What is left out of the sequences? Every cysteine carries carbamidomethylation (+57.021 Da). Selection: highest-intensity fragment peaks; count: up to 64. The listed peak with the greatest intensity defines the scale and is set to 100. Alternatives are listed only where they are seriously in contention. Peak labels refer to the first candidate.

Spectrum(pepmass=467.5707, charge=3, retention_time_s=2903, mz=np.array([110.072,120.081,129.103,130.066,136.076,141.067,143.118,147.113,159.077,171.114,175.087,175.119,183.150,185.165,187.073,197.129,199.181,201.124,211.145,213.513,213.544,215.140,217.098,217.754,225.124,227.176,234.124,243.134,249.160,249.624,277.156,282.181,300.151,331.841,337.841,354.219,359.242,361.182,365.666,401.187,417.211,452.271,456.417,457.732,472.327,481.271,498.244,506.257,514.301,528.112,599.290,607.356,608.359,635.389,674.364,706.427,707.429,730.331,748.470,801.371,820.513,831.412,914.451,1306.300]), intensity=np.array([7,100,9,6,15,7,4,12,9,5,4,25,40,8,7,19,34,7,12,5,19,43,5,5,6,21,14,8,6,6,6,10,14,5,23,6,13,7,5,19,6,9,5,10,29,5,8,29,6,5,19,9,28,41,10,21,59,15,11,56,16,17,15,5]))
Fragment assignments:
* 175.119 = y1 +R
* 361.182 = y3 +AD
* 498.244 = y4 +H
* 249.624 = y4²⁺
* 599.290 = y5 +T
* 300.151 = y5²⁺
* 730.331 = y6 +M
* 365.666 = y6²⁺
* 801.371 = y7 +A
* 401.187 = y7²⁺
* 914.451 = y8 +I
* 457.732 = y8²⁺
* 506.257 = y9²⁺ +P
* 337.841 = y9³⁺
* 243.134 = b2 +EI
* 225.124 = b2-H2O
* 215.140 = a2
* 282.181 = int. PIA
* 110.072 = imm H
* 120.081 = imm F
Best hit: EIFPIAMTHADR
Confidence: 0.99
PTMs: none
Formula: C62H97N17O18S
Calculated mass: 1399.6918 Da
Mass error: -1.1 ppm
Explained intensity: 42%
Bond coverage: 9 of 11
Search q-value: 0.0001
Neutral mass: 1399.690 Da
Residues the ladder does not order: E1-I2, A10-D11

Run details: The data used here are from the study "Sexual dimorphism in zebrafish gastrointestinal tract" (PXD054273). The sample was sourced from Danio rerio. The sample was digested using trypsin. Recorded with HCD fragmentation (instrument: Q Exactive HF).